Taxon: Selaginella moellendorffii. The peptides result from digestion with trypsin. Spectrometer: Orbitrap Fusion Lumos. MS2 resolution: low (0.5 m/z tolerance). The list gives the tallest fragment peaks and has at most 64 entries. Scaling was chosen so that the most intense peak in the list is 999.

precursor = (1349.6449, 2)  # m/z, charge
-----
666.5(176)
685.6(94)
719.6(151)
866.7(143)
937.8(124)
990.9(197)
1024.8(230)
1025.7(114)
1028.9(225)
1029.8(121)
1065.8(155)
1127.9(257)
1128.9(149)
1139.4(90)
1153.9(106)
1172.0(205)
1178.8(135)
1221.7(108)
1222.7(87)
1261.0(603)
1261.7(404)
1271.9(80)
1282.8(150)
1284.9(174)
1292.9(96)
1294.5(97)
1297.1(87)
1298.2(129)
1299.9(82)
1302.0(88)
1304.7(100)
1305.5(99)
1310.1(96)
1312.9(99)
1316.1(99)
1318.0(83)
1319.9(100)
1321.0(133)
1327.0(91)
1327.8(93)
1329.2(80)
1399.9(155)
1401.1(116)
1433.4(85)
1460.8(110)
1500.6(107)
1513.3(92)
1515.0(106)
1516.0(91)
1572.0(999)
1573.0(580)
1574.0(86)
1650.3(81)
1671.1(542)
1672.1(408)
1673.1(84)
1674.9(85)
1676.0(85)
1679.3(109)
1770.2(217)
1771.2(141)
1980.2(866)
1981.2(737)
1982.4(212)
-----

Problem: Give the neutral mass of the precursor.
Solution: 2697.275 Da, obtained as 2 × (m/z − 1.00728).

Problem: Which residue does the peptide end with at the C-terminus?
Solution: It is arginine (R).

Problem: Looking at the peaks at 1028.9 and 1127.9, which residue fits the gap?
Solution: The gap amounts to 99.0; the matching residue is valine (V) at residue mass 99.1.

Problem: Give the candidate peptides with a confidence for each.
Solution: AWVSGFAPLVVGDDMESATVQEFSR, 99%

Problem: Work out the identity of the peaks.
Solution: y5 = 666.5, y7 = 866.7, y8 = 937.8, y9 = 1024.8, y10 = 1153.9, y11 = 1284.9, y12 = 1399.9, y13 = 1515.0, y14 = 1572.0, y15 = 1671.1, y16 = 1770.2, y18 = 1980.2, y18++ = 990.9, y22++ = 1172.0, b7 = 719.6, b10 = 1028.9, b11 = 1127.9, b13 = 1299.9, y9 M+1 = 1025.7, b10 M+1 = 1029.8, b11 M+1 = 1128.9, y12 M+1 = 1401.1, y13 M+1 = 1516.0, y14 M+1 = 1573.0, y15 M+1 = 1672.1, y16 M+1 = 1771.2, y18 M+1 = 1981.2

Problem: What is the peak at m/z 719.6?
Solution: What appears at m/z 719.6 is b7, namely the first 7 residues (AWVSGFA), charge 1+.

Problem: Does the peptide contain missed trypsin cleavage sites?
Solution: It has none.

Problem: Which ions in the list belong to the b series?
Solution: b7, b10, b11 and b13.

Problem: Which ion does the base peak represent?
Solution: At m/z 1572.0 the ion is y14, which denotes the last 14 residues (GDDMESATVQEFSR), charge 1+.